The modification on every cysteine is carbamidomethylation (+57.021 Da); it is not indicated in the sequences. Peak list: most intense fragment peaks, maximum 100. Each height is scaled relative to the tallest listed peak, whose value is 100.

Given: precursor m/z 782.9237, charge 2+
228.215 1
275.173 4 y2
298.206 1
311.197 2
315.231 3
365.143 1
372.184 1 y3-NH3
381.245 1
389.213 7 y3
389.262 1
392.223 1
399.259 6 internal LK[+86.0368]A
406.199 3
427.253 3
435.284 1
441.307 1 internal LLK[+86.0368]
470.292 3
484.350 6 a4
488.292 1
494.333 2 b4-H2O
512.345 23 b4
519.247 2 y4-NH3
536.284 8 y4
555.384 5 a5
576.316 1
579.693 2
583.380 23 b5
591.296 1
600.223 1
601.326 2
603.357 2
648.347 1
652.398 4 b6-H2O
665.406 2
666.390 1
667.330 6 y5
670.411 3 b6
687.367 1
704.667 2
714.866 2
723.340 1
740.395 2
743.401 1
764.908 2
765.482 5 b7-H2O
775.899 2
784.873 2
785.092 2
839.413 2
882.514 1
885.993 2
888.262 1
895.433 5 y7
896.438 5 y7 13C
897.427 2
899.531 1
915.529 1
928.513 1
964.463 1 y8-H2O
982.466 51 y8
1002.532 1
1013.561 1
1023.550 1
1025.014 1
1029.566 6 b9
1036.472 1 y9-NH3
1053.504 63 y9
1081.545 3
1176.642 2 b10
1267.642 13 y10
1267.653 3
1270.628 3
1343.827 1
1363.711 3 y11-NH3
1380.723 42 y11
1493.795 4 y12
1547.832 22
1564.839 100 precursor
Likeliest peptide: ALLK[+86.0368]ASLDMFNQK
Confidence in the match: probable, 90%
Other contenders: none found
Error: -0.1 ppm | Matched intensity: 79% | Bonds covered: 10 of 12 | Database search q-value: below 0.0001 | Source protein: Hydroxymethylglutaryl-CoA synthase, mitochondrial (Hmgcs2, P54869) | Taxon: Mus musculus | Observed mass: 1563.833 Da | Residues the ladder does not order: L7-D8, Q12-K13

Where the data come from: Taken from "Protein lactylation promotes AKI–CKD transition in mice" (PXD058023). Species: Mus musculus. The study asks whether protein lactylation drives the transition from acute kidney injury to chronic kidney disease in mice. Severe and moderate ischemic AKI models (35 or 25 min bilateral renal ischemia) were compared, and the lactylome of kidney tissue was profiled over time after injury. The sample: material: kidney. The protease here was trypsin. MS used: timsTOF Pro. Processing: isotope clusters collapsed and converted to charge 1; other peaks left as measured.